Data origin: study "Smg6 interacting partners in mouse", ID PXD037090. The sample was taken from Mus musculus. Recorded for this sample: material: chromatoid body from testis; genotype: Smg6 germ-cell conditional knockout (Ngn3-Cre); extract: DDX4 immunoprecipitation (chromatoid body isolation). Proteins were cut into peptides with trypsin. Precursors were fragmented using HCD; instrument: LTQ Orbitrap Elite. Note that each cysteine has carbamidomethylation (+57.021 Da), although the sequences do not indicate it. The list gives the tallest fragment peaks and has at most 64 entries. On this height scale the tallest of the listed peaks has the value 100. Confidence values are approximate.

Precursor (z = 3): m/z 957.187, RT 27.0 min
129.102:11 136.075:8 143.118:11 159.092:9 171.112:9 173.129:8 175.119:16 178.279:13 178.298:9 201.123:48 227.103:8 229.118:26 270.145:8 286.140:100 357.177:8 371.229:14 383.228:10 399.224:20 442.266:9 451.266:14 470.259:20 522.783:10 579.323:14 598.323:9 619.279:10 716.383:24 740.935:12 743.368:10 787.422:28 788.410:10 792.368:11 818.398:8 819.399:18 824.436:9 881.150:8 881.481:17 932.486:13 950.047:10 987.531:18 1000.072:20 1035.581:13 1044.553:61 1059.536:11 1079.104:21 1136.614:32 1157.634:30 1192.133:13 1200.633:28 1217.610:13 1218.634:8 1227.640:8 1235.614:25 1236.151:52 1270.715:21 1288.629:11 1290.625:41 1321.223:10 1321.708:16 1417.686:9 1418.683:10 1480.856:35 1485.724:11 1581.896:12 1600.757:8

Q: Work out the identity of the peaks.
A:
175.119 → y1 +R
451.266 → y3 +IY
579.323 → y4 +Q
716.383 → y5 +H
787.422 → y6 +A
987.531 → y8 +SL
1044.553 → y9 +G
522.783 → y9^2+
1157.634 → y10 +L
1270.715 → y11 +L
1480.856 → y13 +PI
740.935 → y13^2+
1581.896 → y14 +T
1000.072 → y18^2+
1035.581 → y19^2+ +A
1079.104 → y20^2+ +S
1136.614 → y21^2+ +D
1200.633 → y22^2+ +Q
1236.151 → y23^2+ +A
1321.223 → y25^2+ +GL
881.150 → y25^3+
229.118 → b2 +DL
286.140 → b3 +G
399.224 → b4 +L
470.259 → b5 +A
598.323 → b6 +Q
1288.629 → b13
1192.133 → y22-17^2+
1227.640 → y23-17^2+
201.123 → a2
371.229 → a4
442.266 → a5
143.118 → int. LG-28
171.112 → int. LG
136.075 → imm Y
881.481 → y25^3+ M+1

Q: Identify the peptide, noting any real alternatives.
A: DLGLAQDSATSTKTPILLGSLAHQIYR (0.99)